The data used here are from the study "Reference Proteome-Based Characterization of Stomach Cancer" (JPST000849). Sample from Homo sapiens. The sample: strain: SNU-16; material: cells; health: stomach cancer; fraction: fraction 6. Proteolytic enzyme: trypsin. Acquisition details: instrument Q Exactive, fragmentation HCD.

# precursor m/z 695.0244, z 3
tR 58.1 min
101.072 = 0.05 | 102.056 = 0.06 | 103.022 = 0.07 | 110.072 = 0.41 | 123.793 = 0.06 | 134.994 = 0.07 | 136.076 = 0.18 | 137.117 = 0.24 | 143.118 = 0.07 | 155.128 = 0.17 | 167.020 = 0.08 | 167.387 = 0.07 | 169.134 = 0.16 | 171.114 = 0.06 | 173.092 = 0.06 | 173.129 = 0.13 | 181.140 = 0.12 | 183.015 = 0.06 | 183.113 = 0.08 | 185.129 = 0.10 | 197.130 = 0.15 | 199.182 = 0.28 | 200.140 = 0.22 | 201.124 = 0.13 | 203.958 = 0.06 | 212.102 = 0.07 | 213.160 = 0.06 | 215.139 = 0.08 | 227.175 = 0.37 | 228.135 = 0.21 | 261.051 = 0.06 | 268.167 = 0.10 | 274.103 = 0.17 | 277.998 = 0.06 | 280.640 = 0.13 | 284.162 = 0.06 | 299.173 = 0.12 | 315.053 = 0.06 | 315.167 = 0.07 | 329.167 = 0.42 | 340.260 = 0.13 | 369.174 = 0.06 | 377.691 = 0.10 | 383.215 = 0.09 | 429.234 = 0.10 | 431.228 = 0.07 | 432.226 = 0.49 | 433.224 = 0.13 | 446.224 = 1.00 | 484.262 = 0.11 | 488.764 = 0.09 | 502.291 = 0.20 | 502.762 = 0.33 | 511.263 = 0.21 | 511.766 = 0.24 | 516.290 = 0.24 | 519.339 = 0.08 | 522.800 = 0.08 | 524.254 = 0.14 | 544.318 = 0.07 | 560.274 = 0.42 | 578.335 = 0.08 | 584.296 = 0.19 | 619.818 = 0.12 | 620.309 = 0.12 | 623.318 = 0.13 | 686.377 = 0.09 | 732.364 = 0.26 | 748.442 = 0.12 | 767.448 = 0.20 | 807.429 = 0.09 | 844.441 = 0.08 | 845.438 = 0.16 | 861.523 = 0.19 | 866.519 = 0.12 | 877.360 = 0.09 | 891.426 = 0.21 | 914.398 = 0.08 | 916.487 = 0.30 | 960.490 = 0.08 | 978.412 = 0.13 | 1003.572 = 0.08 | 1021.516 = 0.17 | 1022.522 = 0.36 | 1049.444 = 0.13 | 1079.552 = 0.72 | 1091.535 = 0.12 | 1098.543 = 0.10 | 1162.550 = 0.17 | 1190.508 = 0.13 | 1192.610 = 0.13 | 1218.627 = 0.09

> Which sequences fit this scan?
R[Label:13C(6)]HEMPPHIYAITDTAYR[Label:13C(6)], 99%

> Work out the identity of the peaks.
| m/z | ion |
|---|---|
| 102.056 | E immonium |
| 110.072 | H immonium |
| 136.076 | Y immonium |
| 181.140 | y1 |
| 280.640 | b4²⁺ |
| 329.167 | b5²⁺ |
| 369.174 | b6-NH3²⁺ |
| 377.691 | b6²⁺ |
| 429.234 | b3 |
| 446.224 | b7²⁺ |
| 502.762 | b8²⁺ |
| 516.290 | y4 |
| 560.274 | b4 |
| 584.296 | b9²⁺ |
| 619.818 | b10²⁺ |
| 732.364 | y6 |
| 845.438 | y7 |
| 891.426 | b7 |
| 916.487 | y8 |
| 1079.552 | y9 |

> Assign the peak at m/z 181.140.
What appears at m/z 181.140 is y1, namely the last residue (R), charge 1+.

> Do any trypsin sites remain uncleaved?
None were missed.

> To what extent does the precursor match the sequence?
m/z (calc) = 695.0242; error = +0.3 ppm.